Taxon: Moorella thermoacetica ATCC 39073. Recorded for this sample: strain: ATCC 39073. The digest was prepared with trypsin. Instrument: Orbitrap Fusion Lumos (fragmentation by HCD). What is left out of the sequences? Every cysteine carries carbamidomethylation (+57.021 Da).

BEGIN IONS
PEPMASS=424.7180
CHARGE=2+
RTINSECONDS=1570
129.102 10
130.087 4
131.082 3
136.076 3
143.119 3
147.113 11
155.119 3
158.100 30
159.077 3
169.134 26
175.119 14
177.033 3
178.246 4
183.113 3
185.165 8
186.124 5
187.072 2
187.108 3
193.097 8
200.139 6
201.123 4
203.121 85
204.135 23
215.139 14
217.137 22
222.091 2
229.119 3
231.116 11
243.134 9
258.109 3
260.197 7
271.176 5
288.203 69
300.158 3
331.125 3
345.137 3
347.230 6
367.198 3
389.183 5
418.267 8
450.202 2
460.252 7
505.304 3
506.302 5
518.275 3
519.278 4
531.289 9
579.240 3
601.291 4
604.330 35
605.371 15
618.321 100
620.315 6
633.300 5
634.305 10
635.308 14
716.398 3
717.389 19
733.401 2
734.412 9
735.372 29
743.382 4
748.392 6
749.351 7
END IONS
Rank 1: MVSAGDLR (very strong)
Mods: none | Formula: C34H61N11O12S | Explained intensity: 46% | Bond coverage: 6 of 7 | Precursor neutral mass: 847.421 Da | Residues the ladder does not order: G5-D6
Interpreted peaks: {"int SA-CO": 131.082, "int SA": 159.077, "y1+": 175.119, "int VS": 187.108, "int DL-CO": 201.123, "a2+": 203.121, "int DL": 229.119, "b2+": 231.116, "y2-NH3+": 271.176, "y2+": 288.203, "int SAGD": 331.125, "b4+": 389.183, "y4+": 460.252, "y5+": 531.289, "y6-NH3+": 601.291, "y6+": 618.321, "y7+": 717.389}
Another precursor seems to contribute: IMGEASLK, charge 2, m/z 424.73; its peaks: y1+ 147.113, y2+ 260.197, y3+ 347.230, y4+ 418.267, y6+ 604.330, y7+ 735.372